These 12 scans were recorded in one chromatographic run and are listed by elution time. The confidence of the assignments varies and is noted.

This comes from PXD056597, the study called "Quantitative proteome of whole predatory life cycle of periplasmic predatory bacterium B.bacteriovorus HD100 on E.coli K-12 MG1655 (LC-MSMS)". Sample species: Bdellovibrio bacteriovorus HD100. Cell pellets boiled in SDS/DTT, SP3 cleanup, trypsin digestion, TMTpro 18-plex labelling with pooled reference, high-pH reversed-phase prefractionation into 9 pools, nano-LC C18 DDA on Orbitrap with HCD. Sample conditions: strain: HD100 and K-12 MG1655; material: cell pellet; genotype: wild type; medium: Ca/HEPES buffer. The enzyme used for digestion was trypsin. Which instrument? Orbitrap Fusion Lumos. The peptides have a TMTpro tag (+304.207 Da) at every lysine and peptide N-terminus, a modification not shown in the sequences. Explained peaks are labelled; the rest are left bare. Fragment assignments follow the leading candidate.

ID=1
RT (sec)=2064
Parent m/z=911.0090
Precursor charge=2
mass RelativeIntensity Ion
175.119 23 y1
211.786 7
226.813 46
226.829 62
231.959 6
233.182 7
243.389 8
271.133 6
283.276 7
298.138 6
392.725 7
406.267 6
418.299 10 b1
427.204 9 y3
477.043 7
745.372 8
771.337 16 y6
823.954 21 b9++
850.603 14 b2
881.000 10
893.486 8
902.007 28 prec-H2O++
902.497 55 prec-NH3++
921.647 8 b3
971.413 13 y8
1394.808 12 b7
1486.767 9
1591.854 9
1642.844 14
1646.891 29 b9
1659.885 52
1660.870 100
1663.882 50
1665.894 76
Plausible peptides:
* LKAETNEHDR | confident, 99%
Calculated mass: 1820.0038 Da; Explained intensity: 32%; Cleavages seen: 6 of 9; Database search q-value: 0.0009; Protein match: Uncharacterized protein (Bd2697, Q6MJS2); Residues the ladder does not order: T5-E7, H8-D9

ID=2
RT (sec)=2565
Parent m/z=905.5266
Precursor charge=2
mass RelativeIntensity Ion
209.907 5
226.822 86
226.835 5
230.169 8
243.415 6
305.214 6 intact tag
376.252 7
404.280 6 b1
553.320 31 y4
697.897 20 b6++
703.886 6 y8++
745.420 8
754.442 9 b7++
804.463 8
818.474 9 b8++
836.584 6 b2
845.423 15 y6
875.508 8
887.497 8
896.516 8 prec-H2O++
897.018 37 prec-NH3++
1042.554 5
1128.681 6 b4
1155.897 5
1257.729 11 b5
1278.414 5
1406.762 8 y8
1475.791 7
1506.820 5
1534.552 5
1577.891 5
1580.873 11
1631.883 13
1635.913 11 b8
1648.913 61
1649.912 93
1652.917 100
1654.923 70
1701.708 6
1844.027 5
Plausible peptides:
* VKEYEHLQR | confident, 99%
Calculated mass: 1809.0394 Da; Explained intensity: 26%; Cleavages seen: 8 of 8; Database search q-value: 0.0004; Protein match: Large ribosomal subunit protein bL9 (rplI, Q6MRP1); Residues the ladder does not order: none

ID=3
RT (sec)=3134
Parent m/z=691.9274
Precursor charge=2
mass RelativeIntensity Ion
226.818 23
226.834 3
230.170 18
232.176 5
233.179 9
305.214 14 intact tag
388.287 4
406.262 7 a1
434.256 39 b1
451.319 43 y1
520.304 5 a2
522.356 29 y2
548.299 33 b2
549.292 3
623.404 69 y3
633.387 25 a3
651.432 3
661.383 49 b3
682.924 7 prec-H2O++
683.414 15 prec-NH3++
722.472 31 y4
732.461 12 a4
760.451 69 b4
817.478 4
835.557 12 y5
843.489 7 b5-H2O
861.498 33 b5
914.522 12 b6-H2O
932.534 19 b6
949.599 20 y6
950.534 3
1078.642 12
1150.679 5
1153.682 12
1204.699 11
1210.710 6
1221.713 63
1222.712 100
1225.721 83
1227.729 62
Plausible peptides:
* ENLVTAK | confident, 99%
Calculated mass: 1381.8426 Da; Explained intensity: 56%; Cleavages seen: 6 of 6; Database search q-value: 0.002; Protein match: Inosine-5'-monophosphate dehydrogenase (guaB, Q6MLD1); Residues the ladder does not order: none

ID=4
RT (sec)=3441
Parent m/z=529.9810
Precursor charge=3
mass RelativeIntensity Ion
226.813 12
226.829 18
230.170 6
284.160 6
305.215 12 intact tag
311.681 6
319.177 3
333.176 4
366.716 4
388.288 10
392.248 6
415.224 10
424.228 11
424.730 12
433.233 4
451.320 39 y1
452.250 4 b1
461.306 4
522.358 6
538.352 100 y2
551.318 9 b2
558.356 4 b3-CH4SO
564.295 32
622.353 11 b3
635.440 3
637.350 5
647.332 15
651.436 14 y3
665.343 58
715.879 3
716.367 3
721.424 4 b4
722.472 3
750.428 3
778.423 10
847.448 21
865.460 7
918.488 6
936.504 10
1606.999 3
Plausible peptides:
* M[+15.9949]VAVESLSK | probable, 95%
Calculated mass: 1586.9199 Da; Explained intensity: 39%; Cleavages seen: 7 of 8; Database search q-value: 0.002; Protein match: Aminopeptidase N (pepN, Q6MK88); Residues the ladder does not order: E5-S6
Looks chimeric with: SGDTLSAISK, 3+, precursor 529.65. Ions: 564.295 b3; 665.343 b4; 722.472 y4; 778.423 b5; 865.460 b6

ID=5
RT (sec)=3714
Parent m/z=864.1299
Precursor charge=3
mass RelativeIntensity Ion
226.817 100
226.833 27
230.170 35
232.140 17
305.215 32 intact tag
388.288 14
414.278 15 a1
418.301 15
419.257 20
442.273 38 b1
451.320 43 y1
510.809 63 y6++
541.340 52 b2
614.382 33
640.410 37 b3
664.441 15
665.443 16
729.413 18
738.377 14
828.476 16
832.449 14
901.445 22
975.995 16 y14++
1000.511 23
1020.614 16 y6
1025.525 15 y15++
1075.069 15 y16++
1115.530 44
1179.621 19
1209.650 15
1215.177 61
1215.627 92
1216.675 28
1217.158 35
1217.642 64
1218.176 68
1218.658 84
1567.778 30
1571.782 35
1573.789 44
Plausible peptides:
* HVVWEALSNDDVREGQK | probable, 90%
Calculated mass: 2589.3796 Da; Explained intensity: 25%; Cleavages seen: 5 of 16; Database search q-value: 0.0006; Protein match: Molybdopterin oxidoreductase, iron-sulfur binding subunit (hmoA, Q6MML9); Residues the ladder does not order: W4-D11, V12-Q16
Looks chimeric with: NMSTYVDYK, 2+, precursor 864.96. Ions: 614.382 y2; 729.413 y3; 738.377 b4; 828.476 y4; 901.445 b5; 1000.511 b6; 1115.530 b7; 1179.621 y7

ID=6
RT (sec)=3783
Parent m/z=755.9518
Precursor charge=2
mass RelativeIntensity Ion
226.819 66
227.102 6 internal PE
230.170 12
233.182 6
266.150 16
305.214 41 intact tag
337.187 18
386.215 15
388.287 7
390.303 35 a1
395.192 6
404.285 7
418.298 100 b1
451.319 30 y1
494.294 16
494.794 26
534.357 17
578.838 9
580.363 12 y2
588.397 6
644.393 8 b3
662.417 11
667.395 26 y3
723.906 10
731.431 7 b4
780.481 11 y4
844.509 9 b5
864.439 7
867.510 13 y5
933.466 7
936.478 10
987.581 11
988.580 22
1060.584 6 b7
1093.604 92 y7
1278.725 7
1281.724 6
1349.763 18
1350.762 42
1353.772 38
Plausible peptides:
* LPESLSEK | confident, 99%
Calculated mass: 1509.8900 Da; Explained intensity: 49%; Cleavages seen: 6 of 7; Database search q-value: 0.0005; Protein match: Glycosyltransferase (Bd0713, Q6MPX5); Residues the ladder does not order: P2-E3

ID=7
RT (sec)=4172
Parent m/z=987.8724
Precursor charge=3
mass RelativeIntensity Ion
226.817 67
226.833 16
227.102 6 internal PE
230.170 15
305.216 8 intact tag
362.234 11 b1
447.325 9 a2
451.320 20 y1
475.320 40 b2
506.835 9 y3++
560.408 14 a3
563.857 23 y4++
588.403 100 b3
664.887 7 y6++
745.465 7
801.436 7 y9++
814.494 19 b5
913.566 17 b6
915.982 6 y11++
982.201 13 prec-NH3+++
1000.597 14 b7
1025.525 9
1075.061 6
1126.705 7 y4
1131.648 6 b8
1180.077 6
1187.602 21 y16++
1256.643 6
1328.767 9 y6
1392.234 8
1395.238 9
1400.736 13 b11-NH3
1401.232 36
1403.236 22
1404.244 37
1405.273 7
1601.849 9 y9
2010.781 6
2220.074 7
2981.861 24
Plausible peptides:
* GLLPEVSMTQGSESDNEKK | confident, 99%
Calculated mass: 2960.5946 Da; Explained intensity: 58%; Cleavages seen: 12 of 18; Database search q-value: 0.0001; Protein match: Adventurous gliding motility protein U (agmU, Q6MMZ1); Residues the ladder does not order: P4-E5, T9-Q10, G11-E13, S14-D15, E17-K18

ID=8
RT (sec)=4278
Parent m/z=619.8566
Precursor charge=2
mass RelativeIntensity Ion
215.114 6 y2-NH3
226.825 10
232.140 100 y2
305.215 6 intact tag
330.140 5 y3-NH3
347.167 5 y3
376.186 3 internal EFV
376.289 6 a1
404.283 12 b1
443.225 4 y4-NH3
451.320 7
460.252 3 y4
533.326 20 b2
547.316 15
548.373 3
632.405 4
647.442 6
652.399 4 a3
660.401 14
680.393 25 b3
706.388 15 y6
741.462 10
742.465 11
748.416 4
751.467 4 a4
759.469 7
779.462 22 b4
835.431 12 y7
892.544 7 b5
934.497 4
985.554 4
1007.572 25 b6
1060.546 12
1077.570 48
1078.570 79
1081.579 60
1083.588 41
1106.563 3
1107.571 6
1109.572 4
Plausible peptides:
* VEFVLDGR | confident, 99%
Calculated mass: 1237.6991 Da; Explained intensity: 45%; Cleavages seen: 6 of 7; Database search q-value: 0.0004; Protein match: Type 2 DNA topoisomerase 6 subunit B (top6B, Q6MJB6); Residues the ladder does not order: G7-R8
Looks chimeric with: GQGIVLNEPSVVAIR, 3+, precursor 619.37. Ions: 547.316 b3; 660.401 b4; 741.462 y7; 759.469 b5

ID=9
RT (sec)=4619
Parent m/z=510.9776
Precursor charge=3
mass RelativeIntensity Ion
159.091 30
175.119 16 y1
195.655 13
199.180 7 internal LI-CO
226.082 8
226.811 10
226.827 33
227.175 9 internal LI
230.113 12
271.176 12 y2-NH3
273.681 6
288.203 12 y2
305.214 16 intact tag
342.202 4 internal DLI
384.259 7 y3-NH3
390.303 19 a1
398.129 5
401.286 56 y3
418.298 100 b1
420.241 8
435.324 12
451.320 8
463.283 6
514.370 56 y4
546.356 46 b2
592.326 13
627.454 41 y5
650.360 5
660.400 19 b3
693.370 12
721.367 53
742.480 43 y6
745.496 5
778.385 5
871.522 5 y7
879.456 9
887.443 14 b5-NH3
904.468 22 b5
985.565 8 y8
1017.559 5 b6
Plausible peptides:
* IQNEDLIILR | confident, 99%
Calculated mass: 1529.9102 Da; Explained intensity: 67%; Cleavages seen: 9 of 9; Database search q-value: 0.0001; Protein match: Co-chaperonin GroES (groES, Q6MI28); Residues the ladder does not order: none

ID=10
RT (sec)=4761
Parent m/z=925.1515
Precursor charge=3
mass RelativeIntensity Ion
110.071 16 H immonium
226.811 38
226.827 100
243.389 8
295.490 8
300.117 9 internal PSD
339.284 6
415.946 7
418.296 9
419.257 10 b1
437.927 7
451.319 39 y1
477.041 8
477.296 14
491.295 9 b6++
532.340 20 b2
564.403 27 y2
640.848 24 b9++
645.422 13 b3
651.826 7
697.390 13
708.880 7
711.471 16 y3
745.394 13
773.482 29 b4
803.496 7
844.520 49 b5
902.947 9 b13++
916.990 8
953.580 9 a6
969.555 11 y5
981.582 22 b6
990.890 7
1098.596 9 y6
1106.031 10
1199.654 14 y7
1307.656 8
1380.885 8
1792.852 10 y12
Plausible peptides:
* NLLQAHPSDYMTEEEFLK | confident, 99%
Calculated mass: 2772.4290 Da; Explained intensity: 54%; Cleavages seen: 13 of 17; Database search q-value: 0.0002; Protein match: Glutamate--tRNA ligase (gltX, Q6MKR6); Residues the ladder does not order: P7-D9, Y10-M11

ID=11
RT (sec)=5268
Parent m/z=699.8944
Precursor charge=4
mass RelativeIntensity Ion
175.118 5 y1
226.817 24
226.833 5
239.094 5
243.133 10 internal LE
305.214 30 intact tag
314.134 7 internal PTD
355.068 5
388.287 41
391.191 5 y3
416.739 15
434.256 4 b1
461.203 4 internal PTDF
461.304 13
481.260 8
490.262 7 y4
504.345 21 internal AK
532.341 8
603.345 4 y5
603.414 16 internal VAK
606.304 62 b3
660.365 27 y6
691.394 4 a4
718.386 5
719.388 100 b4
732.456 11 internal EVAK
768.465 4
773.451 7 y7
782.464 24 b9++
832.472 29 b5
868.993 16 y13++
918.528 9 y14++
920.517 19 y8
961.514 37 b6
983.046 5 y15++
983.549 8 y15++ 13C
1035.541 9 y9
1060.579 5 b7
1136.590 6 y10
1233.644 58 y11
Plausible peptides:
* EGDILEVAKPTDFLGIVSER | confident, 99%
Calculated mass: 2795.5566 Da; Explained intensity: 80%; Cleavages seen: 16 of 19; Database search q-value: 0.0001; Protein match: ABC transporter substrate binding protein (Bd3413, Q6MHX1); Residues the ladder does not order: G2-D3, A8-K9, S18-E19

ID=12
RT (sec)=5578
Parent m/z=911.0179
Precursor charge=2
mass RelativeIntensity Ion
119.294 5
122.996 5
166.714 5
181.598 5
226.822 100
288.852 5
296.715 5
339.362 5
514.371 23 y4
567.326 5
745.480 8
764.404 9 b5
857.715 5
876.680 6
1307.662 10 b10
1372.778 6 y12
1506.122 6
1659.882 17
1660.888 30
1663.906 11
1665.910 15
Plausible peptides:
* GSSVESIVEDILIR | possible, 60%